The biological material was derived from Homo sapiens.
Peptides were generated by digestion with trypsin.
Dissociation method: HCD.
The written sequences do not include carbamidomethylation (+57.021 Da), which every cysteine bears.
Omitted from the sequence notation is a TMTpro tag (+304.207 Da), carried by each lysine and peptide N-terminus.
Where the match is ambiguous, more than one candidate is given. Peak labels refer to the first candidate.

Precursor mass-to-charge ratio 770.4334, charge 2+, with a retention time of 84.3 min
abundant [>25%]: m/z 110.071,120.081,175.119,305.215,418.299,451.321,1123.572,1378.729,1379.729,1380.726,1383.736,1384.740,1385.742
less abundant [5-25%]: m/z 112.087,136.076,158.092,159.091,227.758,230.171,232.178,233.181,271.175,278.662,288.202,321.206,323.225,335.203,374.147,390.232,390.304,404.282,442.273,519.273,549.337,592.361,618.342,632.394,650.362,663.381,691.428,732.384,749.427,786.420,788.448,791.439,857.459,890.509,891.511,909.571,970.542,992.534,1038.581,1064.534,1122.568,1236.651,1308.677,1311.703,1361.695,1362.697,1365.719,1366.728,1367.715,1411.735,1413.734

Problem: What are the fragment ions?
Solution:
112.087	imm(R-NH3)
120.081	imm(F)
158.092	y1-NH3
175.119	y1
271.175	y2-NH3
288.202	y2
305.215	cleaved tag
390.304	a1
418.299	b1
549.337	b2
650.362	y5
663.381	b3
749.427	y6
791.439	b4
890.509	b5
891.511	b5 isotope
1122.568	y9

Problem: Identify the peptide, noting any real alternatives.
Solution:
#1 IMNQVFQSLR | 0.99

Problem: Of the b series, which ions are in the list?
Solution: b1, b2, b3, b4 and b5.

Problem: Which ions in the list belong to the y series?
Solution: y1, y2, y5, y6 and y9.